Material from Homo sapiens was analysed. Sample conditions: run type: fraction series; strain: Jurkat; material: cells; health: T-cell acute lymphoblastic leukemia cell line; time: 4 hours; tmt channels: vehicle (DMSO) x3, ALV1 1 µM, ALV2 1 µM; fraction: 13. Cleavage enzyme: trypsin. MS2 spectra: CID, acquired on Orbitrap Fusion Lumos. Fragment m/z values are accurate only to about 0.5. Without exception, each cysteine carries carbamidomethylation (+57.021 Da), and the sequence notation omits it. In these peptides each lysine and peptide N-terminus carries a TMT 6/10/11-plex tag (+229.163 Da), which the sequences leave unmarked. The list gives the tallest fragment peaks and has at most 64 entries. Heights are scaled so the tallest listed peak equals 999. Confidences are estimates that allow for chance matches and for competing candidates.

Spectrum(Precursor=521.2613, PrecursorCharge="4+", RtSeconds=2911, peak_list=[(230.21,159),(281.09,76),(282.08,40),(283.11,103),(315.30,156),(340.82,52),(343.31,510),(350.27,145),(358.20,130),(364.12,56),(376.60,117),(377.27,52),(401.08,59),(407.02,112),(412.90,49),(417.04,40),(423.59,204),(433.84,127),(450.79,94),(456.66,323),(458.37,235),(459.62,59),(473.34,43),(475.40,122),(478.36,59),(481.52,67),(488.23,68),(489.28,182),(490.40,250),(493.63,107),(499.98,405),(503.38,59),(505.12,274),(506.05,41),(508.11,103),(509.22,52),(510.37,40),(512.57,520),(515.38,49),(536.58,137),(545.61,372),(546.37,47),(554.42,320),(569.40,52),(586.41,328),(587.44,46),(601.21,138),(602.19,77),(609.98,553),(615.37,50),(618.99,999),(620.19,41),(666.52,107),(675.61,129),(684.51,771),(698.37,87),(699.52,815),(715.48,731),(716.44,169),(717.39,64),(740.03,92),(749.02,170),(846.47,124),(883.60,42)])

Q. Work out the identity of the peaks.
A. 377.27 y3; 478.36 y4; 615.37 y5; 433.84 y7++; 490.40 y8++; 554.42 y9++; 618.99 y10++; 684.51 y11++; 456.66 y11+++; 749.02 y12++; 499.98 y12+++; 343.31 b1; 458.37 b2; 586.41 b3; 715.48 b4; 846.47 b5; 675.61 y11-H2O++; 740.03 y12-H2O++; 698.37 b4-NH3; 315.30 a1; 587.44 b3 13C; 716.44 b4 13C

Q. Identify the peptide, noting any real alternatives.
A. LDQEMEQLNHHTTTR
Est. probability: 99%

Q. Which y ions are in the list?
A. y3, y4, y5, y7, y8, y9, y10, y11 and y12.

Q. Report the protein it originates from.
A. DNA repair protein RAD50 (RAD50, Q92878), residues 521 to 535.

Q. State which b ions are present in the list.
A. b1, b2, b3, b4 and b5.